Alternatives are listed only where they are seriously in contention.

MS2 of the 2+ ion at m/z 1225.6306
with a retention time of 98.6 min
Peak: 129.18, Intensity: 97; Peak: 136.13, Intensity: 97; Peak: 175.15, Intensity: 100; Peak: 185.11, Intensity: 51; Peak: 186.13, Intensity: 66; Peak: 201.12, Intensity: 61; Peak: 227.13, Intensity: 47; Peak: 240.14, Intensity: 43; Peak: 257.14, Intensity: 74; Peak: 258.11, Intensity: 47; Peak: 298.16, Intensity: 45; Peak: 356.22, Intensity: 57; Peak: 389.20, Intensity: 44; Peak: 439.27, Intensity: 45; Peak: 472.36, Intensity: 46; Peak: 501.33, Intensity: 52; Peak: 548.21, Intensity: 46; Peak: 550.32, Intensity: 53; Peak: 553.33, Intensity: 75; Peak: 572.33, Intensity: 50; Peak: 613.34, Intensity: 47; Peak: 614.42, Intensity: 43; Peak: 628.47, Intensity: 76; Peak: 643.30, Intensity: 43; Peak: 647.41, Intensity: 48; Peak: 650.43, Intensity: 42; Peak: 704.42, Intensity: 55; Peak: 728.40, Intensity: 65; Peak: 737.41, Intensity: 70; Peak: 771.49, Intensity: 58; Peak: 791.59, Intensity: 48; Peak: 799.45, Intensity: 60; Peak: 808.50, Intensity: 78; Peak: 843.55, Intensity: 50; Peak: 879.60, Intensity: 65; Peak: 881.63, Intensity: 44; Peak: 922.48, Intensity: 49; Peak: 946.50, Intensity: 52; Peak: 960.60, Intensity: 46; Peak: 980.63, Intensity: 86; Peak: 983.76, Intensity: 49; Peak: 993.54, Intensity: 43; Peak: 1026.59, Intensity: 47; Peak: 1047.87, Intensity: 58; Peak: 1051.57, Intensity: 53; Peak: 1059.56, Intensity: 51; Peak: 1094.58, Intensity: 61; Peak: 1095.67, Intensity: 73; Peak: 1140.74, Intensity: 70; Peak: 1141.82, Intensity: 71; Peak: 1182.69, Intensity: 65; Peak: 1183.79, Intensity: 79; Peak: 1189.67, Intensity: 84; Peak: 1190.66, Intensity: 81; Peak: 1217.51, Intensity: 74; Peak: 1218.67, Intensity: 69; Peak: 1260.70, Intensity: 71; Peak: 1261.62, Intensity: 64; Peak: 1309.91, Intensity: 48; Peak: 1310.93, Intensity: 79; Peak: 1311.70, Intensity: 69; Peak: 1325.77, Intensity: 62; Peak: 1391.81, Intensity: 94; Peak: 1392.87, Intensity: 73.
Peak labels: 175.15 -> y1, 186.13 -> b2, 240.14 -> b3-NH3, 257.14 -> b3, 356.22 -> b4, 613.34 -> b6, 647.41 -> y5, 728.40 -> b7, 799.45 -> b8, 946.50 -> b9, 960.60 -> y8, 983.76 -> y18²⁺, 1059.56 -> b10, 1189.67 -> y11, 1260.70 -> y12, 1391.81 -> y13, 1392.87 -> y13+i
Top hit: NAAVEKDAFIMASAASLLQASWR, probability 0.99
Modified residues: none | Elemental formula: C108H172N30O33S | Monoisotopic mass: 2449.2424 Da | Mass error: +1.7 ppm | Bonds covered: 14 of 22 | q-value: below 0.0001 | Protein match: Unconventional myosin-IXa (Myo9a, Q8C170)

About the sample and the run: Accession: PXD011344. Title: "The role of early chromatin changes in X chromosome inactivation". Species sampled: Mus musculus. Peptides were generated by digestion with trypsin. Instrument: Orbitrap Fusion (fragmentation by HCD). Fragment tolerance: 0.5 m/z.